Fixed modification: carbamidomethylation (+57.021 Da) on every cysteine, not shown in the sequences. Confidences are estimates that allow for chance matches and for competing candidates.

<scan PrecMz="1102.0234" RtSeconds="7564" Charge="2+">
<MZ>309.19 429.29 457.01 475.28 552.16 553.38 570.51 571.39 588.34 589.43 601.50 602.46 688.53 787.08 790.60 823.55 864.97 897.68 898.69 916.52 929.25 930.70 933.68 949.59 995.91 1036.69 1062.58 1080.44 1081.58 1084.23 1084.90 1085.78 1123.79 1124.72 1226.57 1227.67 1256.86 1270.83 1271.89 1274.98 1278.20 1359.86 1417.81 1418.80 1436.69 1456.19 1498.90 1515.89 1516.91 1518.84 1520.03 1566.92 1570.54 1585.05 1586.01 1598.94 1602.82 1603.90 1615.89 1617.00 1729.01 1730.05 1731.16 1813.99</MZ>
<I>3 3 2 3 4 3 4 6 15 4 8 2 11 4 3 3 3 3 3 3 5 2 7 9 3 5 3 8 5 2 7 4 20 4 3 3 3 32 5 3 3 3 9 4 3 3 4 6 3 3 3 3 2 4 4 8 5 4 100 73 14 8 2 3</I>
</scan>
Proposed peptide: MSQQLPTFFSSNFSPDELK, firm
Elemental formula: C99H147N23O32S
Precursor error: +0.9 ppm
Matched intensity: 77%
Cleavages seen: 10 of 18
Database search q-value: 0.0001
Taxon: Bacillus subtilis
Order not fixed by the main ion series: M1-Q3, N12-F13, P15-K19
Assignments:
y5 601.50
y6 688.53
y8 949.59
y10 1123.79
y11 1270.83
y12 1417.81
y13 1518.84
y14 1615.89
y15 1729.01
y16^2 929.25
b4 475.28
b5 588.34
b8 933.68
b13 1515.89
b14 1602.82
y14-17 1598.94
b5-18 570.51
b5-17 571.39
b8-17 916.52
b9-18 1062.58
b13-17 1498.90
b5+i 589.43
y5+i 602.46
y10+i 1124.72
y11+i 1271.89
y12+i 1418.80
b13+i 1516.91
y13+i 1520.03
b14+i 1603.90
y14+i 1617.00
y15+i 1730.05

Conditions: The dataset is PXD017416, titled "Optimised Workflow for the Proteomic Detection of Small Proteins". The sample material stems from Bacillus subtilis subsp. subtilis str. 168. Cleaved with trypsin. Fragmentation was carried out by CID. Expect fragment mass errors of up to 0.5 m/z.